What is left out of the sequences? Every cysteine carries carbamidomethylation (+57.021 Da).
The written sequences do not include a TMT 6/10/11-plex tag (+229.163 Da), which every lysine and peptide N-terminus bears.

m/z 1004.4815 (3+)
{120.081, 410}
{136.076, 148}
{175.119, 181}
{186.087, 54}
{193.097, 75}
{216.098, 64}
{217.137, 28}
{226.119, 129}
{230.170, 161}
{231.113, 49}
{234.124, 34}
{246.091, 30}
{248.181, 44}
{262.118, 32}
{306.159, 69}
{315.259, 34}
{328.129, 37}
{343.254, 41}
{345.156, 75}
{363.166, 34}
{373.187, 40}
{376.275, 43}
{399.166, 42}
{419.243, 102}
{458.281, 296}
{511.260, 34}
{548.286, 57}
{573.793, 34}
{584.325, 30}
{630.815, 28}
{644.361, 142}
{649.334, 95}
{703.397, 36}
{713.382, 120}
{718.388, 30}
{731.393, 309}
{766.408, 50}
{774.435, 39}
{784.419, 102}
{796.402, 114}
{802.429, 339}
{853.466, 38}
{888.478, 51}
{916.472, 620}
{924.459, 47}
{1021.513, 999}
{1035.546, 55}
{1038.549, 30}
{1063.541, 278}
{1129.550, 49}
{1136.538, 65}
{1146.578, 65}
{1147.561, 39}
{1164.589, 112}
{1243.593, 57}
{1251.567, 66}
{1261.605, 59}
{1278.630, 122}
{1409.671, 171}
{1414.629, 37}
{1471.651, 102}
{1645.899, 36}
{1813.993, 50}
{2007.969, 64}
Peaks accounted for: y1 at 175.12, y2 at 306.16, y3 at 419.24, y4 at 548.29, y5 at 649.33, y6 at 796.40, y7 at 924.46, y8 at 1021.51, y8 2+ at 511.26, y9 at 1136.54, y10 at 1251.57, y11 at 1414.63, y12 at 1471.65, b1 at 343.25, b2 at 458.28, b3 at 644.36, b4 at 731.39, b5 at 802.43, b6 at 916.47, b7 at 1063.54, b8 at 1164.59, b9 at 1278.63, b4-H2O at 713.38, b5-H2O at 784.42, b8-H2O at 1146.58, b8-NH3 at 1147.56, b9-NH3 at 1261.61, a1 at 315.26, a4 at 703.40, a5 at 774.44, a6 at 888.48, a7 at 1035.55, AN internal at 186.09, TN internal at 216.10, PQ internal at 226.12, NF-CO internal at 234.12, NF internal at 262.12, WSA internal at 345.16, NFT internal at 363.17, PQF internal at 373.19, immonium F at 120.08, immonium Y at 136.08, intact tag at 230.17
Top hit: LDWSANFTNM[Oxidation]LGYDDPQFTELMR picked at isotope +2
Confidence: 90%
Theoretical neutral mass: 3008.3887 Da
Protein: Citrate synthase (A0A289YR80)
Precursor neutral mass: 3010.423 Da (M+2 peak)

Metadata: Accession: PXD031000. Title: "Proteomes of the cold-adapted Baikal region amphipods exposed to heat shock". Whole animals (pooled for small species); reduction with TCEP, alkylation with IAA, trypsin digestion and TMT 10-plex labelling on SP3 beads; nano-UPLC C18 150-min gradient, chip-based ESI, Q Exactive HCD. Sample conditions: organism: Eulimnogammarus cyaneus; material: whole body; mixed conditions: heat shock (24.6 °C, 24 h), control 6 °C before and after exposition, pooled reference. The digesting enzyme was trypsin. Spectra from Q Exactive. The software merged each recognised isotope cluster into one peak at charge 1.